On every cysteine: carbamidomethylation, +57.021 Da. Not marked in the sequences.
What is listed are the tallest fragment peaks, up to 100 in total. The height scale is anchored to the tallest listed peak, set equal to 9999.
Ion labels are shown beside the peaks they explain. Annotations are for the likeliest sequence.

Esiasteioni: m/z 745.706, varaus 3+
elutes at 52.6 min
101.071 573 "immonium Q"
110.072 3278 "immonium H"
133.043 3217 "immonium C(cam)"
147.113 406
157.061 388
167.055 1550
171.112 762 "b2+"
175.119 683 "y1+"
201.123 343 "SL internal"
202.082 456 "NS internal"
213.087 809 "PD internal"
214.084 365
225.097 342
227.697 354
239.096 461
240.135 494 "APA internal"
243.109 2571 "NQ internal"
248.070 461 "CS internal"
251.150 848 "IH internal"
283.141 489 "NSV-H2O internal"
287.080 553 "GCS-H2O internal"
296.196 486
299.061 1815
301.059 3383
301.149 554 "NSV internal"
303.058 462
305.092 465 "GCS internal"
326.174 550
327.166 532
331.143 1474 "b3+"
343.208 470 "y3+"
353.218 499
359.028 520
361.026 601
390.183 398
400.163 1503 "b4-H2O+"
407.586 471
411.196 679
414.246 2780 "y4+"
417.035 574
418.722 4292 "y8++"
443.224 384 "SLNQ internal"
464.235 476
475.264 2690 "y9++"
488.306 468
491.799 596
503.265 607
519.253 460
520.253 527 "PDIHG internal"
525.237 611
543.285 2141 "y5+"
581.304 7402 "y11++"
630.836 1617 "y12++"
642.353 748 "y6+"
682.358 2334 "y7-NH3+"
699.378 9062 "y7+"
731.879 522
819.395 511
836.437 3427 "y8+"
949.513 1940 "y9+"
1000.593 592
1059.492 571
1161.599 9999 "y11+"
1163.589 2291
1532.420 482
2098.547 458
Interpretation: LGCSLNQNSVPDIHGVEAPAR at M+1
ID confidence: highly likely
Mods: only the fixed ones
Elemental formula: C93H152N30O32S
Monoisotopic mass: 2233.0910 Da
Explained intensity: 75%
Bond coverage: 12 of 20
Organism: Homo sapiens

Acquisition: Source organism: Homo sapiens. Conditions of this sample: material: cerebrospinal fluid; method: label-free nanoLC-MS/MS, Q Exactive DDA Top12. Precursors were fragmented using HCD.